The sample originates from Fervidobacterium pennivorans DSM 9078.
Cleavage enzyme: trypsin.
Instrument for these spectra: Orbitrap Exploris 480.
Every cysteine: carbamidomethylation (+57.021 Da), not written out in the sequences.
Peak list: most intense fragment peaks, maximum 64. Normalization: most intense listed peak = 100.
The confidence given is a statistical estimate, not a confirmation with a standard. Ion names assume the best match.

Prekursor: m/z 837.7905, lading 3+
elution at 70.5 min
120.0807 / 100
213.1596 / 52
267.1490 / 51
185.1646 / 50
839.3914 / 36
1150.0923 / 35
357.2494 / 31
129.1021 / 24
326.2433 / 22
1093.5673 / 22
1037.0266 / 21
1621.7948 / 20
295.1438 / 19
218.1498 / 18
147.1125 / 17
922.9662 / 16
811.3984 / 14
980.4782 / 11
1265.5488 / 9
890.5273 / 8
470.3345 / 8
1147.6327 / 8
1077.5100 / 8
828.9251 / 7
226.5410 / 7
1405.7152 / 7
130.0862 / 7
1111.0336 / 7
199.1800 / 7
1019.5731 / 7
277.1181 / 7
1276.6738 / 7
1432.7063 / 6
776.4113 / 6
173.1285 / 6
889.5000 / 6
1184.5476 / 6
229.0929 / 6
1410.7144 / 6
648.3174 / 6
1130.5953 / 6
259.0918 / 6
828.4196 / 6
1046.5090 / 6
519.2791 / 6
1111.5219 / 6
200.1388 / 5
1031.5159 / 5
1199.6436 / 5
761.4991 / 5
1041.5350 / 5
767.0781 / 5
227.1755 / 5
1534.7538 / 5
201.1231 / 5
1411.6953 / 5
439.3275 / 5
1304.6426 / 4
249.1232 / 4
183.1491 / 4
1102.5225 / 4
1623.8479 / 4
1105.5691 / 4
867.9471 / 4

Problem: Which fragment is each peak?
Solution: 147.11: y1 | 218.15: y2 | 519.28: y5 | 648.32: y6 | 776.41: y7 | 889.50: y8 | 1105.57: y10 | 922.97: y16^2+ | 980.48: y17^2+ | 1037.03: y18^2+ | 1093.57: y19^2+ | 1150.09: y20^2+ | 1199.64: y21^2+ | 213.16: b2 | 326.24: b3 | 439.33: b4 | 129.10: y1-H2O | 130.09: y1-NH3 | 200.14: y2-H2O | 201.12: y2-NH3 | 185.16: a2

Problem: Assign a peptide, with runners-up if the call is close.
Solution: IVLLIDERPEEVTDIKESVDAK (99%)

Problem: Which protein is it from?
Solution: Transcription termination factor Rho (rho, H9UBJ4), residues 205 to 226.

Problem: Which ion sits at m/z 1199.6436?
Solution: At m/z 1199.6436: y21^2+, corresponding to the last 21 residues (VLLIDERPEEVTDIKESVDAK), charge 2+.

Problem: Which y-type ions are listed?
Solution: y1, y2, y5, y6, y7, y8, y10, y16, y17, y18, y19, y20 and y21.